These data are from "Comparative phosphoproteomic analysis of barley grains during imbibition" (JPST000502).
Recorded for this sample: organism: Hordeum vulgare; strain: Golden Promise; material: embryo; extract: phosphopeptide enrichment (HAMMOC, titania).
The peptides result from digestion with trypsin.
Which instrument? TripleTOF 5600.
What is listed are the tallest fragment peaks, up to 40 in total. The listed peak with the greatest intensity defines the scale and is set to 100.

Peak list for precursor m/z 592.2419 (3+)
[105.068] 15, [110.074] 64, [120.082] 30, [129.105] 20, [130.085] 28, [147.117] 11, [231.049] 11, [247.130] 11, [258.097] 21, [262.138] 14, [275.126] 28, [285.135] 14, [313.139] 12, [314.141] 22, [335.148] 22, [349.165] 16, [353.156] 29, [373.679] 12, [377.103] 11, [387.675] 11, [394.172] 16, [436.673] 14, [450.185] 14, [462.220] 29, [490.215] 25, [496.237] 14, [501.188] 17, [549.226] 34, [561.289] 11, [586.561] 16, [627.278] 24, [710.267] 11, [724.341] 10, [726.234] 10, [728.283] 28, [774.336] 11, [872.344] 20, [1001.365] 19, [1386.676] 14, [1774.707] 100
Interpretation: SQHHHFPC(gsh)FSDK
Confidence: 0.90
Backbone bonds with an ion: 6 of 11
Ions assigned:
1774.71  p+
110.07  H immonium
120.08  F immonium
353.16  b3+
462.22  a4+
130.09  y1-NH3+
275.13  int HH
490.22  b4+
627.28  b5+
314.14  b5++
335.15  b3-H2O+
1001.37  y6+
501.19  y6++
586.56  p-NH3+++
285.14  int HF
496.24  y4+
262.14  y2+
774.34  b6+
247.13  int HH-CO
387.68  b6++